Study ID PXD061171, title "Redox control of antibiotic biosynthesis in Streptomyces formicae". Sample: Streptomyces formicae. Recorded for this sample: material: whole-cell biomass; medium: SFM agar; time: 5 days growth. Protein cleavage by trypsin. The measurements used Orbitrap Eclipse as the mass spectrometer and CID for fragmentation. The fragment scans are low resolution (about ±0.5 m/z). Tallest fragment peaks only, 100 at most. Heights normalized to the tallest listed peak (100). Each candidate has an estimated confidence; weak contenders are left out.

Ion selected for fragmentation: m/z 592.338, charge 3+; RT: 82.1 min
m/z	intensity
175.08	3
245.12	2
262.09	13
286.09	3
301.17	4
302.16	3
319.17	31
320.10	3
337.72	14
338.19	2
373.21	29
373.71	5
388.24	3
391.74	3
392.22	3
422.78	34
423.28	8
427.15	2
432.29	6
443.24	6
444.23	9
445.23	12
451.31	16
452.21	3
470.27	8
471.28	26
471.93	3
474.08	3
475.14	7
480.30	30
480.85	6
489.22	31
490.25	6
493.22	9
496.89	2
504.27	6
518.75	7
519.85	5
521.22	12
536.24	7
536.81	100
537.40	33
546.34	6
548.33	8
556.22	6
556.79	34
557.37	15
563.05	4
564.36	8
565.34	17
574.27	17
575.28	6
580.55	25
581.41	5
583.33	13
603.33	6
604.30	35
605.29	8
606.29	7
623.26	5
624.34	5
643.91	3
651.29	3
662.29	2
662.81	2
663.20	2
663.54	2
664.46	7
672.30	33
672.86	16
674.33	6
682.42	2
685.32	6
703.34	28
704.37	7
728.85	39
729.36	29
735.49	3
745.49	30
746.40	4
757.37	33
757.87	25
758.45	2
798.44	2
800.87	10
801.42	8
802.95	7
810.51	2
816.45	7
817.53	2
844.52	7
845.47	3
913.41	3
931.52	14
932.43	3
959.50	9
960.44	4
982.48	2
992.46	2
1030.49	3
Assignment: [TMTpro]-AQVAAVDLVDGLGSR - very high
Mods: a TMTpro tag on the N-terminus | Monoisotopic mass: 1773.9910 Da | Matched intensity: 56% | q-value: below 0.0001 | Protein match: Xylulose kinase (KY5_2521, A0A291Q752) | Position in protein: 102-116 | Taxon: Streptomyces formicae | Observed mass: 1773.992 Da | Order not fixed by the main ion series: A1-Q2
Matched peaks:
175.08 y1
262.09 y2
301.17 y3-H2O
319.17 y3
337.72 b4++
373.21 b5++
422.78 b6++
432.29 y4
471.28 y5-H2O or b7-H2O++
480.30 b7++
489.22 y5
490.25 y5 isotope
504.27 b2
536.81 b8++
603.33 b3
604.30 y6
605.29 y6 isotope
643.91 b10++
672.30 b11++
674.33 b4
703.34 y7
704.37 y7 isotope
728.85 b12++
745.49 b5
746.40 b5 isotope
757.37 b13++
800.87 b14++
816.45 y8
817.53 y8 isotope
844.52 b6
845.47 b6 isotope
931.52 y9
932.43 y9 isotope
959.50 b7
960.44 b7 isotope
1030.49 y10